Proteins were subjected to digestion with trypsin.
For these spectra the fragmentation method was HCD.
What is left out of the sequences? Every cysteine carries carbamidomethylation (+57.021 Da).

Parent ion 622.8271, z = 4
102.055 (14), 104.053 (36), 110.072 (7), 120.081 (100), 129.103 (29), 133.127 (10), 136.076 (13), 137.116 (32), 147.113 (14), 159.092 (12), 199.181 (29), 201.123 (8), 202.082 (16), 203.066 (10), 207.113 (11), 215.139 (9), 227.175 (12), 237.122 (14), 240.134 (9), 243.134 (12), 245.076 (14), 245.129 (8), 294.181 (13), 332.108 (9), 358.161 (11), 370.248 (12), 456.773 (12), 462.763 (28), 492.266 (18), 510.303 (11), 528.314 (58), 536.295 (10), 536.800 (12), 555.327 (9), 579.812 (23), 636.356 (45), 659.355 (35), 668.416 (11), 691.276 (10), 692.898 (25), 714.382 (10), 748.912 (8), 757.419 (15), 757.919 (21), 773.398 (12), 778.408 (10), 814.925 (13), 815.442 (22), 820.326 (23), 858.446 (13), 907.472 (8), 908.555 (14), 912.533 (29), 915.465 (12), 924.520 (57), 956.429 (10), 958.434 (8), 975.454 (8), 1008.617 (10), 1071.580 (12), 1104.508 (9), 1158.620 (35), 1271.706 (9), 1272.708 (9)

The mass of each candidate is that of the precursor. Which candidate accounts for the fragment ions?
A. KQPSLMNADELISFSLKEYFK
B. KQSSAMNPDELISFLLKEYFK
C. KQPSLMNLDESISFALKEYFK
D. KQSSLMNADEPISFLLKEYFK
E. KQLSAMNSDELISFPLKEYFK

The peptide is KQLSAMNSDELISFPLKEYFK (E).

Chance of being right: 0.99
Labelled peaks:
m/z 120.081: b2-H2O 2+
m/z 528.314: b5
m/z 924.520: y7
m/z 636.356: y10 2+
m/z 104.053: immonium M
m/z 659.355: b6
m/z 1158.620: y9
m/z 199.181: int. LI-CO
m/z 129.103: y1-H2O
m/z 462.763: y7 2+
m/z 692.898: y11 2+
m/z 579.812: y9 2+
m/z 757.919: y12 2+ M+1
m/z 202.082: int. NS
m/z 757.419: y12 2+
m/z 102.055: immonium E
m/z 245.076: int. DE
m/z 147.113: y1
m/z 814.925: y13 2+
m/z 858.446: y14 2+
m/z 136.076: immonium Y
m/z 294.181: y2
m/z 227.175: int. LI
m/z 370.248: b3
m/z 773.398: b7
m/z 243.134: int. EL
m/z 915.465: y15 2+
m/z 536.800: y8 2+ M+1
m/z 1071.580: y8
m/z 510.303: b5-H2O
m/z 358.161: int. DEL
m/z 778.408: int. PLKEYF
m/z 203.066: int. SD
m/z 714.382: y5
m/z 536.295: y8 2+
m/z 1272.708: y10 M+1
m/z 240.134: b2-NH3
m/z 215.139: int. EL-CO
m/z 332.108: int. SDE
m/z 1271.706: y10
m/z 1104.508: b10
m/z 201.123: int. LS
m/z 958.434: b9-NH3
m/z 748.912: y12-NH3 2+
m/z 975.454: b9
m/z 245.129: int. FP